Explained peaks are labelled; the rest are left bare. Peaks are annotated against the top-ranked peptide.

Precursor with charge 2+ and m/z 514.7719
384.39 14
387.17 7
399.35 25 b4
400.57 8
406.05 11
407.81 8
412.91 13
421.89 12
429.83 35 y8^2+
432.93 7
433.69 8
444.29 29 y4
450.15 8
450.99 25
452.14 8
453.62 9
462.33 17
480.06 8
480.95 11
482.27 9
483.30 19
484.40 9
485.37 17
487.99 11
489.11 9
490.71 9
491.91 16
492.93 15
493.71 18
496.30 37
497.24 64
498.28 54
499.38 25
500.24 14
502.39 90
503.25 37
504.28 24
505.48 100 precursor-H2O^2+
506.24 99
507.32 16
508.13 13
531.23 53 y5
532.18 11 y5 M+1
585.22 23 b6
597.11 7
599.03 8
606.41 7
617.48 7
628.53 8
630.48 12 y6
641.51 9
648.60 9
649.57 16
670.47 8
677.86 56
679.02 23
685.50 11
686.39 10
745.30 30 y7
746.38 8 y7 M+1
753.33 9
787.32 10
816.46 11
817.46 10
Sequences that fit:
#1 GLIDVSPDGR (near certain, 98%)
Molecular formula: C43H73N13O16
Monoisotopic mass: 1027.5298 Da
Matched intensity: 25%
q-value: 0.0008
Taxon: Ceratopteris richardii
Order not fixed by the main ion series: G1-L2, P7-R10

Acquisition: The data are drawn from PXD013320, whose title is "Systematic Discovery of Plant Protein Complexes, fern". The sample was taken from Ceratopteris richardii. Experimental condition: run type: fraction series; material: frond extract; extract: native extract, size exclusion chromatography. Proteins were cut into peptides with trypsin. The peptides were measured on Orbitrap Fusion. Fragments were measured at unit resolution, so match them within 0.5 m/z.